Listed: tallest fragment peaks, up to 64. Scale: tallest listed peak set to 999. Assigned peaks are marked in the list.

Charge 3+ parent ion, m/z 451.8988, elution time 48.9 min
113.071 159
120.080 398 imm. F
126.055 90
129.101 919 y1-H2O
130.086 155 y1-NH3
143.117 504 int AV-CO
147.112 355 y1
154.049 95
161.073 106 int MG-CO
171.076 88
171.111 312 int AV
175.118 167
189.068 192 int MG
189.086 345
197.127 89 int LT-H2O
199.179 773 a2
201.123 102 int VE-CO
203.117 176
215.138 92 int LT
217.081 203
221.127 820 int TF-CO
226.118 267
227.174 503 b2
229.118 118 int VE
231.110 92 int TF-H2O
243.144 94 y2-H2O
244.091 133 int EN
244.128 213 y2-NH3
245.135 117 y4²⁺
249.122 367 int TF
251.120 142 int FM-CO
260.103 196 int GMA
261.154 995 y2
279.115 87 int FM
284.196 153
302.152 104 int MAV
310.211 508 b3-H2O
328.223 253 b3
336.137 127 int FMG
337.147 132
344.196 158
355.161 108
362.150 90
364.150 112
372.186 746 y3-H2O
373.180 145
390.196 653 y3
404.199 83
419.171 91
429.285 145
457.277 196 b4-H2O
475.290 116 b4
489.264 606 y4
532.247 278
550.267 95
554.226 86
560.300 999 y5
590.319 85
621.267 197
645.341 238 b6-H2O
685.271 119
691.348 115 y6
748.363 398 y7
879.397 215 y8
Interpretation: LLTFMGMAVENK
Confidence in the match: confident, 99%
Elemental formula: C60H100N14O17S2
Precursor mass error: -6.4 ppm
Bonds covered: 10 of 11
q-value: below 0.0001
Protein: Eukaryotic translation initiation factor 3 subunit M (EIF3M, Q7L2H7)
Residues the ladder does not order: none

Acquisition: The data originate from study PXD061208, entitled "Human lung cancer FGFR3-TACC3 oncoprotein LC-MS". Organism(s): Homo sapiens. The proteins were cleaved with trypsin. The fragmentation method was HCD, and the measurements were made on Orbitrap Exploris 480.